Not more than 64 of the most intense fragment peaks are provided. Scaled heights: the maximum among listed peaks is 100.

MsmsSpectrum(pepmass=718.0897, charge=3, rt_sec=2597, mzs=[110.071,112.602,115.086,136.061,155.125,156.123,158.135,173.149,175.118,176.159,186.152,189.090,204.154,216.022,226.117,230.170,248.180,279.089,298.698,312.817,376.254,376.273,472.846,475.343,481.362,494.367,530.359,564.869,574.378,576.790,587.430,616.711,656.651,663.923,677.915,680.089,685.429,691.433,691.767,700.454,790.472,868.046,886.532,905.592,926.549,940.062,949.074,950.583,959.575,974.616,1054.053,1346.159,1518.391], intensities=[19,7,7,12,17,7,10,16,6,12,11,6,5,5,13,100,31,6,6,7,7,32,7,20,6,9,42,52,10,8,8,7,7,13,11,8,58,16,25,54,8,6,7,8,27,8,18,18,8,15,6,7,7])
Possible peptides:
1. (+229.16)-K(+229.16)K(+229.16)DS(+79.97)PEPQVK(+229.16) [firm, 99%]
Chemical formula: C82[13C]16H167N18[15N]4O28P; Calculated monoisotopic mass: 2151.2476 Da; Mass error: -0.2 ppm; Explained intensity: 50%; Bond coverage: 7 of 9; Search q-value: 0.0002; Protein match: Calmin (CLMN, Q96JQ2); Location: 616-625; Neutral mass: 2151.247 Da; Order not fixed by the main ion series: P5-E6, P7-Q8
Peak assignments: 230.170 -> intact tag, 376.273 -> y1, 472.846 -> b2++, 475.343 -> y2, 530.359 -> b3++, 564.869 -> b4-H3PO4++, 587.430 -> b1, 677.915 -> b6-H3PO4++, 685.429 -> precursor-H3PO4+++, 700.454 -> y4, 790.472 -> b8-H3PO4++, 926.549 -> y6

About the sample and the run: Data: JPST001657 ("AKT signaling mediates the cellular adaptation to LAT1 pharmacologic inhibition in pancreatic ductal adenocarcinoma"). The sample was prepared from Homo sapiens. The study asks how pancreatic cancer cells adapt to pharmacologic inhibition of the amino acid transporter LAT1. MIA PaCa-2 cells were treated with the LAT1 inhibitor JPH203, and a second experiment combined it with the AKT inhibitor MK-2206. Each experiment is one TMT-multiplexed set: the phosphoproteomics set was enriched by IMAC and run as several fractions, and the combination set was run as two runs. The digestion used trypsin. Measured on Q Exactive.